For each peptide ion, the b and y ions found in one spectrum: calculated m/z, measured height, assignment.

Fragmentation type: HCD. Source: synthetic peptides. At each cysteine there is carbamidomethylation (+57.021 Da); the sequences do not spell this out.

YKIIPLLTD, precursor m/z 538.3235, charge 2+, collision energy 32
134.0448 180 y1
235.0925 999 y2
292.1656 220 b2
308.1969 40 b5^2
348.1765 90 y3
364.7389 40 b6^2
405.2496 320 b3
518.3337 310 b4
558.3134 529 y5
615.3865 180 b5
728.4705 549 b6
841.5546 350 b7

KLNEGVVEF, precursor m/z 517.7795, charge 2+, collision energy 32
166.0863 999 y1
242.1863 10 b2
271.6503 10 b5^2
295.1288 90 y2
356.2292 40 b3
394.1973 20 y3
485.2718 70 b4
542.2933 100 b5
641.3617 649 b6
740.4301 509 b7
869.4727 250 b8

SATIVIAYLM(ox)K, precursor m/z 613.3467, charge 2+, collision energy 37
147.1128 146 y1
159.0764 573 b2
260.1241 999 b3
294.1482 786 y2
373.2082 213 b4
407.2323 466 y3
427.2462 13 y7^2
472.2766 80 b5
570.2956 413 y4
641.3327 493 y5
754.4167 426 y6
853.4852 360 y7
966.5693 53 y8
1067.6169 13 y9

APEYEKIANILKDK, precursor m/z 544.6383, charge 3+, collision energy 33
147.1128 321 y1
169.0972 464 b2
262.1397 535 y2
298.1397 178 b3
365.7265 71 y6^2
390.2347 321 y3
401.2451 107 y7^2
416.2160 107 b7^2
457.7871 71 y8^2
461.2031 36 b4
503.3188 535 y4
521.8346 250 y9^2
586.3559 250 y10^2
590.2457 71 b5
616.4028 178 y5
667.8876 963 y11^2
718.3406 71 b6
730.4457 285 y6
732.4089 999 y12^2
780.9352 392 y13^2
801.4828 464 y7
831.4247 71 b7
914.5670 214 y8
1042.6619 107 y9

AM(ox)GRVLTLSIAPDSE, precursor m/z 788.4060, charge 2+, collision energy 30
148.0604 30 y1
235.0925 110 y2
350.1194 50 y3
429.7469 10 b8^2
447.1722 999 y4
473.2629 50 b9^2
518.2093 280 y5
644.3549 30 b6
745.4025 20 b7
858.4866 50 b8
945.5186 70 b9
1058.6027 130 b10
1129.6398 430 b11

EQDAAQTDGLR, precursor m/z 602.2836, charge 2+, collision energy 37
175.1190 244 y1
258.1085 111 b2
288.2030 22 y2
345.2245 999 y3
373.1354 44 b3
460.2514 144 y4
561.2991 466 y5
689.3577 488 y6
760.3948 599 y7
831.4319 311 y8
946.4589 477 y9

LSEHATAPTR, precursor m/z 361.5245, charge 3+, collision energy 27
175.1190 130 y1
187.1133 170 y3^2
201.1234 30 b2
222.6319 10 y4^2
234.1161 20 b4^2
276.1666 80 y2
373.2194 559 y3
377.2037 999 y7^2
441.7250 90 y8^2
444.2565 290 y4
467.2249 60 b4
485.2411 919 y9^2
538.2620 20 b5
545.3042 659 y5
616.3413 779 y6
639.3097 30 b6
710.3468 10 b7
753.4002 110 y7

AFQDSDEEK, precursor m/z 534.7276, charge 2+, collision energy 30
147.1128 779 y1
219.1128 420 b2
405.1980 120 y3
425.6749 130 y7^2
499.2091 190 y8^2
520.2249 60 y4
607.2570 350 y5
722.2839 999 y6
850.3425 859 y7

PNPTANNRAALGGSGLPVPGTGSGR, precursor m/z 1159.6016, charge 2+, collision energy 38
175.1190 250 y1
212.1030 428 b2
376.1939 107 y4
477.2416 71 y5
631.3158 999 y7
689.8447 71 b15^2
827.4370 535 y9
862.4636 71 y19^2
865.4275 143 b8
940.5211 71 y10
955.0035 71 y21^2
997.5425 71 y11
1054.0538 178 y23^2
1141.5961 178 y13
1198.6174 285 y14
1311.7015 178 y15
1378.6823 107 b15
1382.7386 178 y16
1453.7758 178 y17
1491.7662 178 b16
1687.8875 143 b18

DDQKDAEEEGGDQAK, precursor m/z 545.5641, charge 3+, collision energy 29
147.1128 50 y1
218.1499 70 y2
231.0612 150 b2
259.6321 20 y5^2
288.1428 50 y6^2
337.1430 30 b6^2
346.2085 60 y3
352.6641 20 y7^2
359.1198 60 b3
401.6643 70 b7^2
461.2354 60 y4
466.1856 70 b8^2
487.2147 20 b4
518.2569 200 y5
530.7069 20 b9^2
575.2784 999 y6
602.2416 70 b5
638.7862 100 y12^2
673.2787 190 b6
702.8155 50 y13^2
704.3210 400 y7
760.3290 10 y14^2
802.3214 280 b7
833.3635 160 y8
931.3640 190 b8
1148.4702 10 y11

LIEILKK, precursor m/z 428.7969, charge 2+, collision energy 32
147.1128 100 y1
227.1754 250 b2
275.2078 310 y2
356.2180 270 b3
372.2549 70 y6^2
388.2918 210 y3
469.3021 60 b4
501.3759 190 y4
630.4185 999 y5
743.5026 390 y6

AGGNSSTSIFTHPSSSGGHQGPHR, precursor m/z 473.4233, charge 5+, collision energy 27
129.0659 90 b2
175.1190 70 y1
300.1302 30 b4
366.1884 30 y6^2
387.1623 50 b5
394.6992 10 y7^2
401.8586 140 y12^3
409.2306 40 y3
423.2099 20 y8^2
447.5450 230 y13^3
466.2521 170 y4
466.7259 40 y9^2
481.2275 140 y14^3
510.2419 30 y10^2
530.2503 739 y15^3
553.7579 100 y11^2
567.9450 320 y16^3
575.2420 10 b7
594.3107 130 y5
596.9557 460 y17^3
602.2843 999 y12^2
630.6382 230 y18^3
659.6489 30 y19^3
670.8138 140 y13^2
721.3376 120 y14^2
794.8718 200 y15^2
851.4139 50 y16^2
894.9299 30 y17^2
1106.5085 20 y11
1203.5614 60 y12